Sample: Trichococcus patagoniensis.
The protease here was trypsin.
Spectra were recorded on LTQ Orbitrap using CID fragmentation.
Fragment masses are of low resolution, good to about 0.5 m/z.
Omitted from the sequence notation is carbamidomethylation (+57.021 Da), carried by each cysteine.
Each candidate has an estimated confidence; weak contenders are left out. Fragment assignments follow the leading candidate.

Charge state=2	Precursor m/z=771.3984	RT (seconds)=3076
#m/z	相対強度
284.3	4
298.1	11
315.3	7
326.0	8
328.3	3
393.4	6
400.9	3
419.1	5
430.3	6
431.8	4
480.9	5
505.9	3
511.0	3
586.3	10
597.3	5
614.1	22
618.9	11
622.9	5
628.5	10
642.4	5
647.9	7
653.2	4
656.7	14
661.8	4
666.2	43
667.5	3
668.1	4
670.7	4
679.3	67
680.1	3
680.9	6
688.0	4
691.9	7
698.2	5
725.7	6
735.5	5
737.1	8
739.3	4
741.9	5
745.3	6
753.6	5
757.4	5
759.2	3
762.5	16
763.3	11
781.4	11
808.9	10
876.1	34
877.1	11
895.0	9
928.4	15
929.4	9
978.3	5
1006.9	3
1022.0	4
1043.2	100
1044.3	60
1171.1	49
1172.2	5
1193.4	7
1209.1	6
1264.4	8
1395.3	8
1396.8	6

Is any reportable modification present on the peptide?
No, there is none to report.

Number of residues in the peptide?
Length: 13 residues.

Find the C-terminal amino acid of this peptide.
Lysine, symbol K.

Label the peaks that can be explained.
586.3,y10²⁺ or a5
614.1,b5
666.2,y6
679.3,y11²⁺
762.5,precursor-H2O²⁺
781.4,y7
876.1,b7
877.1,b7 iso1
928.4,y8
929.4,y8 iso1
1043.2,y9
1044.3,y9 iso1
1193.4,b10
1264.4,b11
1395.3,b12

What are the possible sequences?
LAWKDFDFLGAMK
Estimated probability: 99%

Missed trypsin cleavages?
Yes: after K4 (1 in all).

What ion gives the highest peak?
m/z 1043.2 represents y9, namely the last 9 residues (DFDFLGAMK), charge 1+.

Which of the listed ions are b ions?
b5, b7, b10, b11 and b12.